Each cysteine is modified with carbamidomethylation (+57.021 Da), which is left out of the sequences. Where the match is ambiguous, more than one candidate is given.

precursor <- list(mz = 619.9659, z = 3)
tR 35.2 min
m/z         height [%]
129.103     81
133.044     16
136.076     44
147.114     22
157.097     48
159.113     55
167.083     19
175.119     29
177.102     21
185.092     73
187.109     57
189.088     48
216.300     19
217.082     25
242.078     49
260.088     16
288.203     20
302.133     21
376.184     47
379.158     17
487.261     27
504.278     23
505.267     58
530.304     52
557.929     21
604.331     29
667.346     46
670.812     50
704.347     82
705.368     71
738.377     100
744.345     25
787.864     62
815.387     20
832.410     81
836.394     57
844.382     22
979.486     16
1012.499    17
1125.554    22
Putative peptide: VSPSFSQNCLAYKNDK (confidence 99%)
Molecular formula: C80H124N22O27S
Calculated mass: 1856.8727 Da
Bonds covered: 10 of 15
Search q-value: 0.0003
Species: Homo sapiens
What each peak is:
y(1) 147.114
y(3) 376.184
y(4) 504.278
y(5) 667.346
y(6) 738.377
y(9) 1125.554
y(11) 2+ 670.812
y(12) 2+ 744.345
y(13) 2+ 787.864
y(14) 2+ 836.394
y(14) 3+ 557.929
b(2) 187.109
y(1)-H2O 129.103
a(2) 159.113
C(cam) immonium 133.044
Y immonium 136.076

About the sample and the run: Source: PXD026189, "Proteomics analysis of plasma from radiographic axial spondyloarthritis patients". The biological material was derived from Homo sapiens. Conditions of this sample: material: depleted plasma; treatment: adalimumab; clinical group: axial spondyloarthritis, responder. Digestion protease: trypsin. Acquisition instrument: Q Exactive HF.